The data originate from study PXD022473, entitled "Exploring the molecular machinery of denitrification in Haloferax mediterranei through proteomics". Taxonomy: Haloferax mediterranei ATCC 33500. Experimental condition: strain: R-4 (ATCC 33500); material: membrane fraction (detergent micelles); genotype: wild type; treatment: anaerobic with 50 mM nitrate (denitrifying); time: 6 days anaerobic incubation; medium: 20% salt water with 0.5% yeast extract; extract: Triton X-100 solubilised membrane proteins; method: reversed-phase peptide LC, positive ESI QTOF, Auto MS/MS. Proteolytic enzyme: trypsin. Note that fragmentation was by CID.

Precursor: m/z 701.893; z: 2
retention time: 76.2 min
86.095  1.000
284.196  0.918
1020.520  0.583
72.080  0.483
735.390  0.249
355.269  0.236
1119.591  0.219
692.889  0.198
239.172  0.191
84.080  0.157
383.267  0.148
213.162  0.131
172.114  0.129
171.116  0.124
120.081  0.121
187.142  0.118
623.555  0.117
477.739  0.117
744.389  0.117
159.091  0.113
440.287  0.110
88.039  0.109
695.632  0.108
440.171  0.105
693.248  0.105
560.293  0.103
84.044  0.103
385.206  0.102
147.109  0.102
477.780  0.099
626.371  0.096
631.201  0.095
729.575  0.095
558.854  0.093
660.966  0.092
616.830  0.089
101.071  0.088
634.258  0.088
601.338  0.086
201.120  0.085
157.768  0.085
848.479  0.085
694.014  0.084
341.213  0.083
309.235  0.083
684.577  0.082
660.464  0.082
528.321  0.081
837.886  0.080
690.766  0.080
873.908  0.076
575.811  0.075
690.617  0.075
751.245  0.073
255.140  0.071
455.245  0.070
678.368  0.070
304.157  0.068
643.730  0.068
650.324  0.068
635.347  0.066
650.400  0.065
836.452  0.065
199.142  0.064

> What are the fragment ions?
Imm-L/I at 86.10, b3 at 284.20, y10 at 1020.52, Imm-V at 72.08, y7 at 735.39, a4 at 355.27, y11 at 1119.59, parent-H2O^2+ at 692.89, Imm-K-NH3 at 84.08, b4 at 383.27, internal-LV at 213.16, b2 at 171.12, b5 at 440.29, Imm-D at 88.04, y11^2+ at 560.29, Imm-E-H2O at 84.04, internal-LVGD at 385.21, y12^2+ at 616.83, y8 at 848.48, y6 at 678.37

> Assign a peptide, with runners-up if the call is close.
GLLVGDLGTSLETK, confident, 99%

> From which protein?
ABC transporter permease (dppB, I3R931), residues 73 to 86.